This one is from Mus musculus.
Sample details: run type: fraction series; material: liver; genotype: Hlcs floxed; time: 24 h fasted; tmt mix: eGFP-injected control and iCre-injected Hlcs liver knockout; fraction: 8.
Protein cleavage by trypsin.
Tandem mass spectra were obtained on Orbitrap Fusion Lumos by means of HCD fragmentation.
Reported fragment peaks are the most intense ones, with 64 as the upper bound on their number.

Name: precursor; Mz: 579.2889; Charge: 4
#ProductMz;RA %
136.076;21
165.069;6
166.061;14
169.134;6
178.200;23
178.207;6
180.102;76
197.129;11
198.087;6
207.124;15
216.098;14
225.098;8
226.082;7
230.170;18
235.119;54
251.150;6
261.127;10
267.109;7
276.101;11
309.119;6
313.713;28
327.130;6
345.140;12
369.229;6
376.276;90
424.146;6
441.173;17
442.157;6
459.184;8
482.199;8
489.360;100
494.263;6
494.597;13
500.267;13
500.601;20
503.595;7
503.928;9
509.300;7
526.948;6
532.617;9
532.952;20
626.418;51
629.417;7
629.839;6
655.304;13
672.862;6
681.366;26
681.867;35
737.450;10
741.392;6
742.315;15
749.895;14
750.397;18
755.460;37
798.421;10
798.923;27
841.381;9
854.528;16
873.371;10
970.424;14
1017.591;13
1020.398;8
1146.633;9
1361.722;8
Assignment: IM(ox)QNTDPHSQEYVEHLK(tmt) (confident, 99%)
Chemical formula: C97[13C]4H157N26[15N]O33S | Theoretical neutral mass: 2313.1262 Da | Matched intensity: 70% | Cleavages seen: 11 of 16 | Source protein: Eukaryotic translation initiation factor 3 subunit C (Eif3c, Q8R1B4) | Taxon: Mus musculus | Order taken from the database: I1-M2, Q3-D6, S9-Q10
Interpreted peaks: immonium Y 136.076, b2-CH4SO 197.129, NT-H2O internal 198.087, PH-CO internal 207.124, NT internal 216.098, HS internal 225.098, whole tag 230.170, PH internal 235.119, HL internal 251.150, b2 261.127, EH internal 267.109, M(ox)Q internal 276.101, y3++ 313.713, SQE-H2O internal 327.130, SQE internal 345.140, y4-H2O++ 369.229, y1 376.276, QNTD internal 459.184, HSQE internal 482.199, y2 489.360, y10+++ 500.267, y10+++ isotope 500.601, y6++ 509.300, y11+++ 532.617, y3 626.418, b6-CH4SO 655.304, y9++ 681.366, y9++ isotope 681.867, y4-H2O 737.450, PHSQEY internal 742.315, y10++ 749.895, y10++ isotope 750.397, y4 755.460, y11++ 798.421, y5 854.528, y6 1017.591, y7 1146.633, y9 1361.722